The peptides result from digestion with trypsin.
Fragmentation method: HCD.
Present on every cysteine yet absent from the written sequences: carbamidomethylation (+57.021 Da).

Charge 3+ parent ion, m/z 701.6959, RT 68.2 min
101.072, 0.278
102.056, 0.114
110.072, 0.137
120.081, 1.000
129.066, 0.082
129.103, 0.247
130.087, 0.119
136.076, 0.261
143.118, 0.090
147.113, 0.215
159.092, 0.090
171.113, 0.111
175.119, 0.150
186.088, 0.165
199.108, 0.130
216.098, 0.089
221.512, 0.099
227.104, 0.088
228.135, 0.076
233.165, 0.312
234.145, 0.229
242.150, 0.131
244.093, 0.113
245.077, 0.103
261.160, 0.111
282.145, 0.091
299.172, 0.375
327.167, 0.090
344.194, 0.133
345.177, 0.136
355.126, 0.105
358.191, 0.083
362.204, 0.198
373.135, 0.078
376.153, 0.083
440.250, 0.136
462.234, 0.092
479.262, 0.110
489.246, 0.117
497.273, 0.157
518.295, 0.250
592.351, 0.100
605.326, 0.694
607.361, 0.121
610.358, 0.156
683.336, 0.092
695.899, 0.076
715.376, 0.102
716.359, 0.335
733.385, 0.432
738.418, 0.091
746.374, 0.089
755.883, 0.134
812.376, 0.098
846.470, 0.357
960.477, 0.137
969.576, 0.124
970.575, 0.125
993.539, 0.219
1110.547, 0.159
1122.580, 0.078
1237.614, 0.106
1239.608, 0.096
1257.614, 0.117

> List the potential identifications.
QGLPTLQQDEFLQSGVQSK (0.99)

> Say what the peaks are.
y1 (147.113); y2 (234.145); y3 (362.204); y5 (518.295); y6 (605.326); y7 (733.385); y8 (846.470); y9 (993.539); y10 (1122.580); y11 (1237.614); y12^2 (683.336); b2 (186.088); b3 (299.172); b5 (497.273); b6 (610.358); b7 (738.418); b10 (1110.547); b11 (1257.614); y1-18 (129.103); y1-17 (130.087); y3-18 (344.194); y3-17 (345.177); y7-18 (715.376); y7-17 (716.359); y7-18^2 (358.191); b3-17 (282.145); b5-18 (479.262); b6-18 (592.351); b11-18 (1239.608); a1 (101.072); int(GL-28) (143.118); int(GL) (171.113); int(PT) (199.108); int(QS) (216.098); int(VQ) (228.135); int(FL-28) (233.165); int(LQ) (242.150); int(QD) (244.093); int(DE) (245.077); int(FL) (261.160); int(QDE-18) (355.126); int(QDE) (373.135); int(PTLQ) (440.250); Imm-E (102.056); Imm-F (120.081)